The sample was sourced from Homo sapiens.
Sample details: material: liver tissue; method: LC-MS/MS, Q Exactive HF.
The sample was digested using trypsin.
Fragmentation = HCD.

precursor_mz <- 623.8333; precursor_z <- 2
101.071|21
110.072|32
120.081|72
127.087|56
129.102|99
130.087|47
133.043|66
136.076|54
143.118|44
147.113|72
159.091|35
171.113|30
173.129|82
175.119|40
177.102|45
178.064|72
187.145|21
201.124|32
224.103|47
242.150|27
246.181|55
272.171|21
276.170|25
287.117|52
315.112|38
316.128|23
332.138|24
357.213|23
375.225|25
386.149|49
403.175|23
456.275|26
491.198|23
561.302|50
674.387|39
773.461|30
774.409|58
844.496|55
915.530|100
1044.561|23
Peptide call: [+43.0058]-C[+57.0215]KAAVLWEVK - 99%
Modified residues: carbamylation on the N-terminus and carbamidomethylation on C1
Backbone bonds with an ion: 8 of 9
Protein's organism: Homo sapiens
Neutral mass: 1245.652 Da
Order taken from the database: C1-K2
Marked peaks: 129.102 -> y1-H2O, 130.087 -> y1-NH3, 133.043 -> imm C(cam), 147.113 -> y1, 159.091 -> imm W, 242.150 -> AAV internal, 246.181 -> y2, 315.112 -> b2-NH3, 332.138 -> b2, 357.213 -> y3-H2O, 375.225 -> y3, 386.149 -> b3-NH3, 403.175 -> b3, 561.302 -> y4, 674.387 -> y5, 773.461 -> y6, 844.496 -> y7, 915.530 -> y8